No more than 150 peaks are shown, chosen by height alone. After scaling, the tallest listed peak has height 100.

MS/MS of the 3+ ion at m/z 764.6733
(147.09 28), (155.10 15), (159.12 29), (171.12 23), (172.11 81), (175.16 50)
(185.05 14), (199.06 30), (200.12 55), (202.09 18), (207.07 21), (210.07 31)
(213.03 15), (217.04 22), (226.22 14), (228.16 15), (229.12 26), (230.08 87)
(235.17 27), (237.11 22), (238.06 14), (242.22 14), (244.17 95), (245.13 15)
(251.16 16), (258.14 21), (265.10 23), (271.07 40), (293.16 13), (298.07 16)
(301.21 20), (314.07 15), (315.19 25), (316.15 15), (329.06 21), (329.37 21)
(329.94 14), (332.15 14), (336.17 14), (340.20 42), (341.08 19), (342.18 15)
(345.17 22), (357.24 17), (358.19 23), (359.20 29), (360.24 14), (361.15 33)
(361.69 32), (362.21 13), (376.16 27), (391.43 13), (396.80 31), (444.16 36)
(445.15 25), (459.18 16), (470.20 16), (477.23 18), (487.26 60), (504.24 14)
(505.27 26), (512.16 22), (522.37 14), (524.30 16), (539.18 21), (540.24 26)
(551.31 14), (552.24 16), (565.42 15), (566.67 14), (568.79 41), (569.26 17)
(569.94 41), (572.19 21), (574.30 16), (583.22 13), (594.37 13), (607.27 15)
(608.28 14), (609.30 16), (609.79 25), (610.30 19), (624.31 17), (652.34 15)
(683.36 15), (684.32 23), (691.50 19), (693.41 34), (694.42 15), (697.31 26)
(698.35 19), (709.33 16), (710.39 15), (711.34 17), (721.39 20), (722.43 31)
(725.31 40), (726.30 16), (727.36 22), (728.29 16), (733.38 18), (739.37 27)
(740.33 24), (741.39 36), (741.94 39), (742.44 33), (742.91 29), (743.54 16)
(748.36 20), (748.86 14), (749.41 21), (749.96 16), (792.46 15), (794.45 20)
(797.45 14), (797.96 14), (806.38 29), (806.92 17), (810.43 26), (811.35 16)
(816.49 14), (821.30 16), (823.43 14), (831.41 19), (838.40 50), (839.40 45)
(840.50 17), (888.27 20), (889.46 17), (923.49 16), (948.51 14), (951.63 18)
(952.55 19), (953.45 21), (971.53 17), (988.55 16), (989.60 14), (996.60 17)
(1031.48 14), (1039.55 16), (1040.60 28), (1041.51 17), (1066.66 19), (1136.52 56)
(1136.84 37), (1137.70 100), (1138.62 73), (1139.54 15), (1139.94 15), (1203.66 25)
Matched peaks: y2 = 244.17; a2 = 172.11; b5-H2O = 487.26; y10 = 1136.52; b2 = 200.12; b4-H2O = 340.20; y10^2 = 568.79; b3 = 271.07; y13^2 = 741.94; y6 = 693.41; y1 = 147.09; b7 = 739.37; b8 = 810.43; b5 = 505.27; b4 = 358.19; b7-H2O = 721.39; b18^2 = 951.63; y9 = 1039.55; b8+i = 811.35; b6 = 652.34; y6+i = 694.42
Peptide call: [Carbamidomethyl]-AAASFFSASC[Carbamidomethyl]VPC[Carbamidomethyl]ADQSSFPK (confidence 0.75)
Precursor neutral mass: 2290.998 Da

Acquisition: The enzyme used for digestion was trypsin. Fragmented using HCD. Low-resolution MS/MS; allow 0.5 m/z on fragment masses.